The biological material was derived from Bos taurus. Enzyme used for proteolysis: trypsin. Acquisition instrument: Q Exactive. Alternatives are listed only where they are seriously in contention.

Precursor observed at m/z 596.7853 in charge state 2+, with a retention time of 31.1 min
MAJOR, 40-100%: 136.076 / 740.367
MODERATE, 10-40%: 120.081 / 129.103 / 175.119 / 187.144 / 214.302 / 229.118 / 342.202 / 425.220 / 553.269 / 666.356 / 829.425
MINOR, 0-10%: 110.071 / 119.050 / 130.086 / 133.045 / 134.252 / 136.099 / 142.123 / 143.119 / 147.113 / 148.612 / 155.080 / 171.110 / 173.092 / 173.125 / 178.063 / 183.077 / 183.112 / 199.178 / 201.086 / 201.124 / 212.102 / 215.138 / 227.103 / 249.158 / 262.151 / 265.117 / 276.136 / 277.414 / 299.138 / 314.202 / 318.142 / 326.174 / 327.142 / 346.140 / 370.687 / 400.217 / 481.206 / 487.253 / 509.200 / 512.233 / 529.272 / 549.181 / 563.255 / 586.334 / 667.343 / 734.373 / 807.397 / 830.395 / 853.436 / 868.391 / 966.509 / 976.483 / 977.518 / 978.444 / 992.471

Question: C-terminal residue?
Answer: R, that is, arginine.

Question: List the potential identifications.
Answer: EAYYLQYSR
ID confidence: high

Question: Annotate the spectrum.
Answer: 136.076: imm(Y); 173.092: a(2); 175.119: y(1); 183.077: b(2)-H2O; 201.086: b(2); 262.151: y(2); 346.140: b(3)-H2O; 425.220: y(3); 509.200: b(4)-H2O; 553.269: y(4); 666.356: y(5); 829.425: y(6); 992.471: y(7)